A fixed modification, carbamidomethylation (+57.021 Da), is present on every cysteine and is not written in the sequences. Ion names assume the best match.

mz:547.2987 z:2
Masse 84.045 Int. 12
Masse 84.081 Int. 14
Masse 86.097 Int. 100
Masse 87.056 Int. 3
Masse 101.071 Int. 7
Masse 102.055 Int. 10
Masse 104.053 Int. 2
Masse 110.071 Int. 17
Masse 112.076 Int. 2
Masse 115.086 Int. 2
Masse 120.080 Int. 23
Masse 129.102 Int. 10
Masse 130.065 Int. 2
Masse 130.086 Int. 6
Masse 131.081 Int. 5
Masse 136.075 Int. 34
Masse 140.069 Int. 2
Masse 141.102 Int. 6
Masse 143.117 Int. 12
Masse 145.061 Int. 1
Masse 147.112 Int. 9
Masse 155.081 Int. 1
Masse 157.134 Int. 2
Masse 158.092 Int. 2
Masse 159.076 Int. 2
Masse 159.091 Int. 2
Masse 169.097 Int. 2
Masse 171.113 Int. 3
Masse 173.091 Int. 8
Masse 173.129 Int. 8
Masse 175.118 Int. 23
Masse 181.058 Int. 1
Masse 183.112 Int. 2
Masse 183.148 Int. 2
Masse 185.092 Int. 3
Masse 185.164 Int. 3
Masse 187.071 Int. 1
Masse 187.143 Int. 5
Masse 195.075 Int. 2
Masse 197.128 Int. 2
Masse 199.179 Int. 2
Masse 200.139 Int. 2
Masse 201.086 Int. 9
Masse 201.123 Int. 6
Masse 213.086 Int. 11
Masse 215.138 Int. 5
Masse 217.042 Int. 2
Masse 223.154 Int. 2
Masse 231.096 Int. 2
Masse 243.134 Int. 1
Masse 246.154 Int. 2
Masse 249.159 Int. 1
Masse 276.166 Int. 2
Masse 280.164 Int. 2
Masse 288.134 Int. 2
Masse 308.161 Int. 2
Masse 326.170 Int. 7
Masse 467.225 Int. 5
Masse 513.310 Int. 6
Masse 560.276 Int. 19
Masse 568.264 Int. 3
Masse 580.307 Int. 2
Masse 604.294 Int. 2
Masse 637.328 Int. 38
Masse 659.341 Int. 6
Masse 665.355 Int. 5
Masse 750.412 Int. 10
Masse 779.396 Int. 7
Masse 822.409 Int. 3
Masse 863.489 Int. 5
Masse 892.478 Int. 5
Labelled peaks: 175.12 y1 +R, 467.23 y3 +YE, 580.31 y4 +I, 637.33 y5 +G, 750.41 y6 +I, 863.49 y7 +L, 231.10 b2 +ET, 158.09 y1-NH3, 213.09 b2-H2O, 326.17 b3-H2O, 102.06 a1, 143.12 IG-CO internal, 171.11 IG internal, 187.14 TL-CO internal, 197.13 TL-H2O internal, 215.14 TL internal, 84.05 imm. E-H2O, 86.10 imm. L/I, 136.08 imm. Y
Ranked matches:
1) ETLIGIYER - very high
Modified residues: none
Calculated mass: 1092.5815 Da
Mass error: +1.2 ppm
Share of listed intensity explained: 55%
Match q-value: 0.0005
Protein: IQ motif and SEC7 domain-containing protein 1 (Iqsec1, Q8R0S2)
Residues: 696-704
Observed mass: 1092.583 Da
Residues whose order the peaks leave open: E1-T2, Y7-E8

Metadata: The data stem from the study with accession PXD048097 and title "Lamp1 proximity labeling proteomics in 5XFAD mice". The sample originates from Mus musculus. Protease: trypsin. Acquired on Q Exactive with HCD.